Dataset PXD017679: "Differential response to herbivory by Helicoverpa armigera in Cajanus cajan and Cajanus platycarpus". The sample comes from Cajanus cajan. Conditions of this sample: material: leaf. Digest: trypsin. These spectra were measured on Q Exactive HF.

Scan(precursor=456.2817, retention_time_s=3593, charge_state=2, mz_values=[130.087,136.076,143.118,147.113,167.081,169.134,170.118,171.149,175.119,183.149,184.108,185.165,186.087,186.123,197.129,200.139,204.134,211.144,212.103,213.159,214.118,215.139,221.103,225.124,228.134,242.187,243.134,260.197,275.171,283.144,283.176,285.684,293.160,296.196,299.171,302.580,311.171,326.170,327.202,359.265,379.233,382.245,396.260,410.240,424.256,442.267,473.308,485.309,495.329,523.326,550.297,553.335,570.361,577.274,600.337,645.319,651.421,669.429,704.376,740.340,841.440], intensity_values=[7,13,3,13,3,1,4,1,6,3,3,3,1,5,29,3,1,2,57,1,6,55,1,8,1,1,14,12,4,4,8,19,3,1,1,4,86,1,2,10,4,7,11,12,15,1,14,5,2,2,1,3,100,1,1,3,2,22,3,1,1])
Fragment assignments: 147.113 -> y1 +K, 260.197 -> y2 +I, 359.265 -> y3 +V, 473.308 -> y4 +N, 570.361 -> y5 +P, 285.684 -> y5^2+, 669.429 -> y6 +V, 243.134 -> b2 +EI, 130.087 -> y1-17, 242.187 -> y2-18, 553.335 -> y5-17, 225.124 -> b2-18, 215.139 -> a2, 169.134 -> internal-VP-28, 184.108 -> internal-PN-28, 185.165 -> internal-IV-28, 186.123 -> internal-NV-28, 197.129 -> internal-VP, 212.103 -> internal-PN, 213.159 -> internal-IV, 214.118 -> internal-NV, 311.171 -> internal-VPN, 327.202 -> internal-NVI, 410.240 -> internal-VPNV, 424.256 -> internal-IVPN
Suggested sequence: EIVPNVIK
Chance of being right: 0.99
Elemental formula: C42H74N10O12
Mass error: +0.1 ppm
Backbone bonds with an ion: 6 of 7
Species: Cajanus cajan